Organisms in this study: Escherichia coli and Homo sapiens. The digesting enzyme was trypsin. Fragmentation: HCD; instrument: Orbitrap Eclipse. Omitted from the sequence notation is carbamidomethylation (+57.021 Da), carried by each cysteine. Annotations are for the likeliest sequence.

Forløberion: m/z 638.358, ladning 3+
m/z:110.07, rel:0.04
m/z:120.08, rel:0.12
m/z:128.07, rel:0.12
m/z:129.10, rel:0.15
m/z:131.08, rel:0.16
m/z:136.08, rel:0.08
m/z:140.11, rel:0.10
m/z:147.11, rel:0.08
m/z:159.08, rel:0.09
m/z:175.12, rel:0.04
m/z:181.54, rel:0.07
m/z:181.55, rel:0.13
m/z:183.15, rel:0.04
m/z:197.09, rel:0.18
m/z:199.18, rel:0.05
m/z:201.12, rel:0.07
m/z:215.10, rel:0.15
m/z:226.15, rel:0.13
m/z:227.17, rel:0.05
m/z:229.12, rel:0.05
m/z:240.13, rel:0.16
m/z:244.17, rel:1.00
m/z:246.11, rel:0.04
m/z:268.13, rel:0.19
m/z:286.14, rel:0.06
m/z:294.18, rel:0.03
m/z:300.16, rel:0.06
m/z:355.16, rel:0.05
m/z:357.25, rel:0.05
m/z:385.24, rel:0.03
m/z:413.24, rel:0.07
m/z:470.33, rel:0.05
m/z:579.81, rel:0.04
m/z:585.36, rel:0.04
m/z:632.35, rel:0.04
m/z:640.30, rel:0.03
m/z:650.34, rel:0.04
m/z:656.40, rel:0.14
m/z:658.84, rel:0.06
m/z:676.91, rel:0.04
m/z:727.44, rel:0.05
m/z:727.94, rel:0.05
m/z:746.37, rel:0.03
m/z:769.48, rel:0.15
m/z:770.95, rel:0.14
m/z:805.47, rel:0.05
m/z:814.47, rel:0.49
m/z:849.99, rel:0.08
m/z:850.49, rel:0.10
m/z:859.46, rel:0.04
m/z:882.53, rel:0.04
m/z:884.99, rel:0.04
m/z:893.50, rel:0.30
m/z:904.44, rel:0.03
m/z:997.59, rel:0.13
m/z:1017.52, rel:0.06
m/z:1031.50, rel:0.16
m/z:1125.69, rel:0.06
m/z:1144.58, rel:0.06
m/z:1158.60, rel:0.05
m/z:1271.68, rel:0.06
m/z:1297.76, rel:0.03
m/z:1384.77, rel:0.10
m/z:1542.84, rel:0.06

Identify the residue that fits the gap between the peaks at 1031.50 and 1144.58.
Spacing 113.08 -> leucine or isoleucine (L/I), residue mass 113.08.

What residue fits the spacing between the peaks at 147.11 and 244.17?
Subtraction gives 97.06, which matches the residue mass of proline (P) (97.05).

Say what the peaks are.
y1 at 147.11; y2 at 244.17; y3 at 357.25; y4 at 470.33; y5 at 585.36; y6 at 656.40; y7 at 769.48; y7^2 at 385.24; y9 at 997.59; b2 at 159.08; b10 at 1031.50; b11 at 1144.58; y1-18 at 129.10; y2-18 at 226.15; a2 at 131.08; precursor-18^3 at 632.35; int. SAS at 246.11; int. LAD at 300.16; int. LK[Propionyl]D at 413.24

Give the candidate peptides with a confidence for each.
ASASSTNLK[Propionyl]DILADLIPK (confidence 0.90)

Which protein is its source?
Citrate synthase, mitochondrial (CS, O75390, Homo sapiens), residues 26 to 43.

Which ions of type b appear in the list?
b2, b10 and b11.